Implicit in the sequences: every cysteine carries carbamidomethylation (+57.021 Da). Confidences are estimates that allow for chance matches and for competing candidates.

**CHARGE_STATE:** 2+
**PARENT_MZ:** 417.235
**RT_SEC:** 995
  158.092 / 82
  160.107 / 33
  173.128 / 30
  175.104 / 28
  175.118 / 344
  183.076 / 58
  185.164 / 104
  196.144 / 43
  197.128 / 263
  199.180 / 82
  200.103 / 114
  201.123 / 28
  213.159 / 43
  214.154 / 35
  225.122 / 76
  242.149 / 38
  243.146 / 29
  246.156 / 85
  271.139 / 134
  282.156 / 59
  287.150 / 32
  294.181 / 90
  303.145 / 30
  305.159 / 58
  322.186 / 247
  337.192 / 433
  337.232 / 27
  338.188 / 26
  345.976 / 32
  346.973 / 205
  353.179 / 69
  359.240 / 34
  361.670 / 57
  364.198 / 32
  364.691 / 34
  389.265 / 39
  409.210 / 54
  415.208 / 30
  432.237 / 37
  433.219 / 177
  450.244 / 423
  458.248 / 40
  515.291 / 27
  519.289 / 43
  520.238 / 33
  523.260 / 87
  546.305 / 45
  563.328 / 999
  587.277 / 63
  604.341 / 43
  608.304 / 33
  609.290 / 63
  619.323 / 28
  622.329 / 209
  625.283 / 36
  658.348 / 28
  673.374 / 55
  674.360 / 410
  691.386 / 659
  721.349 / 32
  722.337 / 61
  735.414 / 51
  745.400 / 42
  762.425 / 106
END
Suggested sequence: AAQLQFR
ID confidence: near certain, 99%
Elemental formula: C37H60N12O10
Share of listed intensity explained: 56%
Peaks accounted for:
563.328: y4+
691.386: y5+
450.244: y3+
674.360: y5-NH3+
175.118: y1+
322.186: y2+
433.219: y3-NH3+
271.139: b3+
200.103: internal AQ
762.425: y6+
158.092: y1-NH3+
305.159: y2-NH3+
546.305: y4-NH3+
745.400: y6-NH3+
242.149: internal QL
432.237: y3-H2O+
214.154: internal QL-CO
243.146: a3+

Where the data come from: Material from Nicotiana benthamiana was analysed. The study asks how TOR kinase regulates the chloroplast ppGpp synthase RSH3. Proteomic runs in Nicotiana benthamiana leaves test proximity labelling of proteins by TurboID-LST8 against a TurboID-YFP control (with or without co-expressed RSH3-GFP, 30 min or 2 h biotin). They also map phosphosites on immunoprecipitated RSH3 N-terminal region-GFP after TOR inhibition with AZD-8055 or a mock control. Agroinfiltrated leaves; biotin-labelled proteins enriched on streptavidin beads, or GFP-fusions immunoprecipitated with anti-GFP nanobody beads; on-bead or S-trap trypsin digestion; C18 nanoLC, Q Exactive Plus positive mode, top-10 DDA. Sample details: material: leaf. Proteolytic enzyme: trypsin. These are HCD spectra.